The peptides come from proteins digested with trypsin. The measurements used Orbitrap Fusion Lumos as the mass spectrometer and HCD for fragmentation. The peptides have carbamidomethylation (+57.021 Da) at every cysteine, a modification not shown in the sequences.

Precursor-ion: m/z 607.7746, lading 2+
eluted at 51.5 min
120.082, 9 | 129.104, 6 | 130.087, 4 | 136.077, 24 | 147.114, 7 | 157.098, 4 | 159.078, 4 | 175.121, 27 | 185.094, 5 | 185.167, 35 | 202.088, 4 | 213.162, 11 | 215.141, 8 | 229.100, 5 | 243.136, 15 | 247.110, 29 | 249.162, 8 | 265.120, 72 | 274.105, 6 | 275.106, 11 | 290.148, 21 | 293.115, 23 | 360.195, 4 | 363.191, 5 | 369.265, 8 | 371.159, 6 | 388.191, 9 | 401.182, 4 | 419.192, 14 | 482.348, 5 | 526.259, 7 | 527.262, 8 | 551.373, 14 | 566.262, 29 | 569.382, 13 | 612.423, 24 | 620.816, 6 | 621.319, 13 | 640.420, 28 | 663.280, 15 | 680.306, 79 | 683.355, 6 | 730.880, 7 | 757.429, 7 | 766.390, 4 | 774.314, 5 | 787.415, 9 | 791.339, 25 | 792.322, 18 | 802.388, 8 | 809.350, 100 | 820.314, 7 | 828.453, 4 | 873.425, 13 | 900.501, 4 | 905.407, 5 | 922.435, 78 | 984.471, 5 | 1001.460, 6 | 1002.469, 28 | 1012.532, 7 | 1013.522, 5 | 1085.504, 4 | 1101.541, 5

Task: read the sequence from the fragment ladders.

Taking the precursor at m/z 607.7746 with its charge of 2+, we get a neutral mass of 1213.535 Da.

Take water plus a proton (19.018) as the start and read the y series from the C-terminus:
y1 175.121: +156.103 = R
y2 290.148: +115.027 = D
y3 419.192: +129.044 = E
y4 566.262: +147.070 = F
y5 680.306: +114.044 = N
y6 809.350: +129.044 = E
y7 922.435: +113.085 = L/I
y8 1085.504: +163.069 = Y
From the end of the y ladder to the whole peptide (MH+): 129.04 = E

The assignment is EYLENFEDR, and calculation gives its mass as 1213.525 Da. The steps do not tell L from I, so the letters chosen there are not shown by the ladders.

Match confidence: firm, 99%
Peaks accounted for: 120.082 imm F, 136.077 imm Y, 175.121 y1, 215.141 int(LE-28), 243.136 int(LE), 265.120 a2, 275.106 b2-18, 290.148 y2, 293.115 b2, 388.191 b3-18, 401.182 y3-18, 419.192 y3, 566.262 y4, 663.280 y5-17, 680.306 y5, 791.339 y6-18, 792.322 y6-17, 809.350 y6, 905.407 y7-17, 922.435 y7, 1085.504 y8